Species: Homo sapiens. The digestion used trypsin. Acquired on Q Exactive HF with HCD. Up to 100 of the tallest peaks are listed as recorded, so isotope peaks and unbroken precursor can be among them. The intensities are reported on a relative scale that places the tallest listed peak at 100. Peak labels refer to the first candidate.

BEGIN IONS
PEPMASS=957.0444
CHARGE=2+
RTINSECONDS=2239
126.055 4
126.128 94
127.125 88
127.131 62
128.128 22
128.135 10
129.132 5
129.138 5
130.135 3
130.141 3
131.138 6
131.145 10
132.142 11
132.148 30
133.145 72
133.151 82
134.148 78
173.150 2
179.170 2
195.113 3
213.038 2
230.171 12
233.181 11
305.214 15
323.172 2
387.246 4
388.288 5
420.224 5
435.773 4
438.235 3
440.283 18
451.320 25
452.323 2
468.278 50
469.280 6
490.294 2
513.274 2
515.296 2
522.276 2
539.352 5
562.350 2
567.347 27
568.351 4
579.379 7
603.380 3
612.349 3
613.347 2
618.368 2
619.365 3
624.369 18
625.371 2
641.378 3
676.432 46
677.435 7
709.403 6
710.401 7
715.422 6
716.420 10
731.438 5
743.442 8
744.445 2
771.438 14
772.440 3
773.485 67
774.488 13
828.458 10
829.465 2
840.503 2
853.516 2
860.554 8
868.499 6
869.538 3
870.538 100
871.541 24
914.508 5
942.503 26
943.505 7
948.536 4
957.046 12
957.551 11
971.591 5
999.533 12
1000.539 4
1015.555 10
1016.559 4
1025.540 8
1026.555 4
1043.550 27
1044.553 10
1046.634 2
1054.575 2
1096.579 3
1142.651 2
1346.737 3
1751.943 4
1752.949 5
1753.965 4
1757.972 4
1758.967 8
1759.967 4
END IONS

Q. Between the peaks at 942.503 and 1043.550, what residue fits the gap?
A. A difference of 101.047 is observed; it matches threonine (T), residue mass 101.048.

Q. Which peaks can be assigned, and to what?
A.
870.54,y5
126.13,reporter ion
127.13,reporter ion
133.15,reporter ion
134.15,reporter ion
133.15,reporter ion
773.49,y4
127.13,reporter ion
468.28,b1
676.43,y3
132.15,reporter ion
1043.55,b7
567.35,b2
942.50,b6
451.32,y1
871.54,y5 isotope
128.13,reporter ion
440.28,a1
624.37,b3
305.21,whole tag
771.44,b4
774.49,y4 isotope
957.05,prec++
132.14,reporter ion
957.55,prec++ isotope
1015.56,a7
131.15,reporter ion
128.14,reporter ion
1044.55,b7 isotope
828.46,b5
743.44,a4
1025.54,b7-H2O
943.51,b6 isotope
677.44,y3 isotope
579.38,y2
131.14,reporter ion
469.28,b1 isotope
971.59,y6
129.14,reporter ion
914.51,a6
539.35,a2
129.13,reporter ion
420.22,PPPQ internal
948.54,prec-NH3++
568.35,b2 isotope
1016.56,a7 isotope
130.14,reporter ion
195.11,PP internal
1346.74,y10
772.44,b4 isotope
130.14,reporter ion
625.37,b3 isotope
829.47,b5 isotope
744.45,a4 isotope
1142.65,y8
323.17,PPQ internal
853.52,y5-NH3
452.32,y1 isotope
562.35,y2-NH3

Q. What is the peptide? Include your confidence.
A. [TMTpro]-YVGFGNTPPPQK[TMTpro] (very strong)

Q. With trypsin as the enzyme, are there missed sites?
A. It has none.

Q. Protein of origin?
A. ADP-ribosylation factor GTPase-activating protein 1 (ARFGAP1, Q8N6T3), residues 183 to 194.

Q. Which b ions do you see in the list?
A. b1, b2, b3, b4, b5, b6 and b7.

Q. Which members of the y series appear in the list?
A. y1, y2, y3, y4, y5, y6, y8 and y10.